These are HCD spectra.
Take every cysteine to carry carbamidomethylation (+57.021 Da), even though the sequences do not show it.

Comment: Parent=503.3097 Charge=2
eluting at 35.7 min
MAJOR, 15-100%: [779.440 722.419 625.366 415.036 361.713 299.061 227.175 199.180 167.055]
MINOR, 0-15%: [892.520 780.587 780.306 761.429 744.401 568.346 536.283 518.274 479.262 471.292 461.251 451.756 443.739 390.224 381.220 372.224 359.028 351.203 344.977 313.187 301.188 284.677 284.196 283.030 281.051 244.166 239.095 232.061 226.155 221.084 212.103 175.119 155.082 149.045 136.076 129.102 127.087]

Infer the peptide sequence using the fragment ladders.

The precursor has m/z 503.3097 and charge 2+, which gives a neutral mass of 1004.605 Da.

From a start of water plus a proton (19.018), the y ions read from the C-terminal end:
y2 244.166: +225.148 = a gap, perhaps K + P
y3 301.188: +57.022 = G
y4 372.224: +71.036 = A
y5 471.292: +99.068 = V
y6 568.346: +97.054 = P
y7 625.366: +57.020 = G
y8 722.419: +97.053 = P
y9 779.440: +57.021 = G
y10 892.520: +113.080 = L/I
What is left from the last y ion to MH+: 113.09 = L/I

b series, read from the N-terminus, beginning at a proton (1.007):
b2 227.175: +226.168 = perhaps L/I + L/I
b3 284.196: +57.021 = G

So far the sequence reads LLGPGPVAG{225.148}, with masses in place of the unread parts. L stands for leucine or isoleucine, which have the same mass.

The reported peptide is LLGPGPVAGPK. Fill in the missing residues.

225.148 Da is PK, whose residues add up to 225.148.
Peptide mass: 1004.602 Da (calculated).

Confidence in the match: very strong, 99%
Peak identities: y2 244.166 | y3 301.188 | y4 372.224 | y5 471.292 | y6 568.346 | y6(2+) 284.677 | y7 625.366 | y7(2+) 313.187 | y8 722.419 | y8(2+) 361.713 | y9 779.440 | y9(2+) 390.224 | y10 892.520 | b2 227.175 | b3 284.196 | y1-H2O 129.102 | y2-H2O 226.155 | a2 199.180 | internal GP-CO 127.087 | internal GP 155.082 | internal GPG 212.103 | internal PGPV 351.203 | internal PGPVAG 479.262